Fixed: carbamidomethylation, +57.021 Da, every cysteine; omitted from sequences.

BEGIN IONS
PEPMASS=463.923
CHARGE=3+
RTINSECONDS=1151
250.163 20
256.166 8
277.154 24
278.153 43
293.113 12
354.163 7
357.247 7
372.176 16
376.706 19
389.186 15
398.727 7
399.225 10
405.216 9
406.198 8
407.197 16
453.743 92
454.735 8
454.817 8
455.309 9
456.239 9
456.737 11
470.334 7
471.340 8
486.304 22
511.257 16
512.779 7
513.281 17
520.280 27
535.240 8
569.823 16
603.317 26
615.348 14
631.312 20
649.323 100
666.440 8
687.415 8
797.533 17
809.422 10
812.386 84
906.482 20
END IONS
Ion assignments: y4 486.304, y5 +E 615.348, y6^2+ +H 376.706, y7 +G 809.422, y7^2+ 405.216, y8 +P 906.482, y8^2+ 453.743, y9^2+ +D 511.257, y11^2+ +AI 603.317, b3 +ALA 256.166
First choice: ALAIDPGHEPTLR
Confidence in the match: 99%
Modified residues: none; Formula: C61H100N18O19; Calculated monoisotopic mass: 1388.7412 Da; Share of listed intensity explained: 30%; Cleavages seen: 8 of 12; Precursor neutral mass: 1388.747 Da
Probably co-isolated: LYELEMK/2 at m/z 463.24, with b2 277.154, y2 278.153, b3 406.198, y3 407.197, y4 520.280, y5 649.323, y6 812.386

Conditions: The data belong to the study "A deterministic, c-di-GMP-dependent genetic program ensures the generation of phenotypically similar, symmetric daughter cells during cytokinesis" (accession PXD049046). The sample derives from Myxococcus xanthus. Sample conditions: material: cells; treatment: biotin 100 µM and cephalexin 35 µg/ml; time: 4 h; medium: 1% CTT liquid medium; extract: streptavidin enrichment of biotinylated proteins, on-bead tryptic digest. Digestion was done with trypsin. Which instrument and fragmentation? Orbitrap Exploris 480 and HCD.